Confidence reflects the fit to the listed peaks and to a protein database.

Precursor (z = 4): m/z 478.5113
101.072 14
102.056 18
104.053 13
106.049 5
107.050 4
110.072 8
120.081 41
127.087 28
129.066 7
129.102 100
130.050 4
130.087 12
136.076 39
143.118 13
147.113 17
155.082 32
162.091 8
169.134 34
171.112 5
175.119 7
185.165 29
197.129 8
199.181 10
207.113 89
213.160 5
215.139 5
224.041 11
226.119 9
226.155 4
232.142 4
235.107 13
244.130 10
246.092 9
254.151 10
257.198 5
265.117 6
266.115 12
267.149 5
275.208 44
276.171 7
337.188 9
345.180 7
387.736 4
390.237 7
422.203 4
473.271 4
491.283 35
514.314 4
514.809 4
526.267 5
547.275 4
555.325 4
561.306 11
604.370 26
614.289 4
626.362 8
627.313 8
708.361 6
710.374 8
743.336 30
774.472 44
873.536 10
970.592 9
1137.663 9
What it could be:
1. SFKYTEQGPVGLLTDKK 0.99
Modifications: none; Formula: C87H139N21O27; Theoretical neutral mass: 1910.0149 Da; Bonds covered: 12 of 16; Taxon: Bacillus subtilis
What each peak is: 129.102: y1-H2O | 207.113: a2 | 275.208: y2 | 774.472: y7 | 120.081: Imm-F | 136.076: Imm-Y | 491.283: y4 | 169.134: PV-CO internal | 155.082: GP internal | 127.087: GP-CO internal | 604.370: y5 | 102.056: Imm-E | 147.113: y1 | 101.072: Imm-Q | 235.107: b2 | 143.118: GL-CO internal | 130.087: y1-NH3 | 254.151: GPV internal | 873.536: y8 | 244.130: DK internal | 970.592: y9 | 1137.663: y11-H2O | 627.313: b5 | 197.129: PV internal | 345.180: TDK internal | 390.237: y3 | 276.171: FK internal | 265.117: YT internal | 257.198: y2-H2O | 526.267: b4 | 215.139: LT internal | 171.112: GL internal | 473.271: y4-H2O | 387.736: y7²⁺ | 514.314: y10²⁺

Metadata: The sample under study is from Bacillus subtilis subsp. subtilis str. 168. Conditions of this sample: strain: 168. The peptides result from digestion with trypsin. Data were collected on Q Exactive.